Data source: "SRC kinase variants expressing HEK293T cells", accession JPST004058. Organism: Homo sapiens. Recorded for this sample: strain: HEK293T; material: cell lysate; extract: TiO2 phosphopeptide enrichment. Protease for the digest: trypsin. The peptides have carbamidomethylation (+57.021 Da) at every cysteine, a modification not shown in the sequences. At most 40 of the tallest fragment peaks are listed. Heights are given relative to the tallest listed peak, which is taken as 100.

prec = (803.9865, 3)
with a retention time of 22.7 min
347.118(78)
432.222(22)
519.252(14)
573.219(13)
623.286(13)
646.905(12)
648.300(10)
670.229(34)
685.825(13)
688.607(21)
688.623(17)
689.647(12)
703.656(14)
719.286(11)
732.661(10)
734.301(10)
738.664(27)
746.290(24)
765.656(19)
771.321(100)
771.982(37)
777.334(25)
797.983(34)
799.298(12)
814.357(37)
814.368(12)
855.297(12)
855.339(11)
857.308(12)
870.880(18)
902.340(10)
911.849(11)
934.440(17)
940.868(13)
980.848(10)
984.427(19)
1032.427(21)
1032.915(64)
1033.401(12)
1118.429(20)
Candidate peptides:
1. SSGDPEQIKEDS[Phospho]LS[Phospho]EESADAR (0.98)
Modified residues: phosphorylation on S12 and phosphorylation on S14; Molecular formula: C89H146N26O48P2; Theoretical neutral mass: 2408.9258 Da; Error: +4.9 ppm; Intensity explained: 50%; Bond coverage: 10 of 20; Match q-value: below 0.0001; Protein match: Serine/threonine-protein kinase RIO2 (RIOK2, Q9BVS4); Position in protein: 369-389; Organism: Homo sapiens; Measured neutral mass: 2408.938 Da; Stretches of unproven order: S1-D4, P5-E6, K9-E10, D11-S14, A18-A20
What each peak is:
432.222  y4+
519.252  y5+
648.300  y6+
777.334  y7+
670.229  y11++
855.339  y14++
1032.427  y17++
347.118  b4+
573.219  b6+
814.357  b8+
1118.429  b20++
940.868  b17-H3PO4++
980.848  b17-H2O++
771.321  precursor-H3PO4+++
797.983  precursor-H2O+++